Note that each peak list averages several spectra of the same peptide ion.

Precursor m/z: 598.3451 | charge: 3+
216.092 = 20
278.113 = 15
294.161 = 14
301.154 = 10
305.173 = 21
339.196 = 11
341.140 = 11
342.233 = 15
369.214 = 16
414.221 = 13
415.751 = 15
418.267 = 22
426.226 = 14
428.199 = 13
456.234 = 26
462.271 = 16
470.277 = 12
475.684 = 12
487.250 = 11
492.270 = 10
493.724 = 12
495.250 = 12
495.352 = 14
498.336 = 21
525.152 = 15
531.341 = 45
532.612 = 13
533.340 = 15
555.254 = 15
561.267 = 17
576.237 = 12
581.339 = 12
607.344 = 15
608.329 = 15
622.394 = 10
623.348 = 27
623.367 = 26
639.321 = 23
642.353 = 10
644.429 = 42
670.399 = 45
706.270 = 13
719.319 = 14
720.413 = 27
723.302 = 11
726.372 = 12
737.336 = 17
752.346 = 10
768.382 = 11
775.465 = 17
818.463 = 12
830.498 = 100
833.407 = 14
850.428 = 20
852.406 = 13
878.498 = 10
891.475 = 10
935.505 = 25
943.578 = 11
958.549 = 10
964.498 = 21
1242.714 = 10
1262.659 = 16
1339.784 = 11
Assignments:
305.173 → y3 +TGK
418.267 → y4 +L
531.341 → y5 +L
644.429 → y6 +L
830.498 → y7 +W
415.751 → y7²⁺
943.578 → y8 +L
1242.714 → y11 +EGL
1339.784 → y12 +P
670.399 → y12²⁺
775.465 → y14²⁺ +PL
341.140 → b4
737.336 → b8
850.428 → b9 +L
1262.659 → b12 +LWL
719.319 → b8-H2O
216.092 → a3
607.344 → internal PLPEGL
Top candidate: GGEPLPEGLLWLLLTGK (99%)
PTMs: none
Calculated monoisotopic mass: 1792.0135 Da
Matched intensity: 40%
Order not shown by the fragments: G1-E3, E7-G8, T15-K17

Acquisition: Species: Zea mays. The fragmentation method was CID.